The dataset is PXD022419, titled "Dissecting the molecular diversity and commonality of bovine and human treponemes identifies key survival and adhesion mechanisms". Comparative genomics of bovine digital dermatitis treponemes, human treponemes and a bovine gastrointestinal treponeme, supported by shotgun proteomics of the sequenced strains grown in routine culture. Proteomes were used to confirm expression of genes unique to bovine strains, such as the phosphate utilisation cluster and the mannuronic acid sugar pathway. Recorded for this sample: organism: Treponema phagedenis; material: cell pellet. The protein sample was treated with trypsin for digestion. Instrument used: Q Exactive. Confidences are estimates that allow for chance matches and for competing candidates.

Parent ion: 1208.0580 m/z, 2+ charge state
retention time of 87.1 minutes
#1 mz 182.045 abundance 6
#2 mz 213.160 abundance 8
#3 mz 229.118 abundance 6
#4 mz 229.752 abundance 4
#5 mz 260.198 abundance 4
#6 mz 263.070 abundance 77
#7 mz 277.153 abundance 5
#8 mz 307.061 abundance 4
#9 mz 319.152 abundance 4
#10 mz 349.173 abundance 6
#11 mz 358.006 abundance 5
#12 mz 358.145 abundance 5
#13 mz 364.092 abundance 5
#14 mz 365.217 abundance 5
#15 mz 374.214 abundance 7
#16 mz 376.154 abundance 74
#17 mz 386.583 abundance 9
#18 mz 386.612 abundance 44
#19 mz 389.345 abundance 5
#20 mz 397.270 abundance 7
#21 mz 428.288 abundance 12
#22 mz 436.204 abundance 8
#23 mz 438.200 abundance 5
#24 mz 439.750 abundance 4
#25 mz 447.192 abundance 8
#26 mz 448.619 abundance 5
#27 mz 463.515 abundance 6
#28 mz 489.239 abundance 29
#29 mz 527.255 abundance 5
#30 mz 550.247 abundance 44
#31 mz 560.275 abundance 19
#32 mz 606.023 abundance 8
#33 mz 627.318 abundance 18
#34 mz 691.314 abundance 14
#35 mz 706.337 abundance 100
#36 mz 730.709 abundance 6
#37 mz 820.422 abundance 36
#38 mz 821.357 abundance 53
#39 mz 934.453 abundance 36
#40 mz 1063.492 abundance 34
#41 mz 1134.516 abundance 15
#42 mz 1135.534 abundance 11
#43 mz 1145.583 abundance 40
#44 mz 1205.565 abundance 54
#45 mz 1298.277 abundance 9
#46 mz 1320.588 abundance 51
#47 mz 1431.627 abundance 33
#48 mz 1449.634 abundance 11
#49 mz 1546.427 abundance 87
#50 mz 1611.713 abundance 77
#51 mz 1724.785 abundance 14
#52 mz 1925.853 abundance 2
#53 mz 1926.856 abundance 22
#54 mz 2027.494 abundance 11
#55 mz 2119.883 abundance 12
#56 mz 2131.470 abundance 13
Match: DM(ox)LIAMLYQDAAELDGVNSSDK
P(correct): 99%
Modifications: oxidation on M2
Mass error: +1.4 ppm
Share of listed intensity explained: 66%
Bond coverage: 16 of 21
Source protein: FTR1 family iron permease (FUT82_07540, A0A0B7H0Z9)
Position in protein: 125-146
Measured neutral mass: 2414.101 Da
Stretches of unproven order: D1-M2, Y8-Q9, G16-V17, S20-K22
Identified fragments: int. LD 229.12; b2 263.07; int. LY 277.15; y3 349.17; b3-H2O 358.15; b3 376.15; y4 436.20; b4 489.24; y5 550.25; b5 560.28; b6-CH4SO 627.32; b6 691.31; y7 706.34; y8 821.36; y9 934.45; y10 1063.49; y11 1134.52; y12 1205.57; y13 1320.59; y14-NH3 1431.63; y15 1611.71; y16 1724.79; y18 1926.86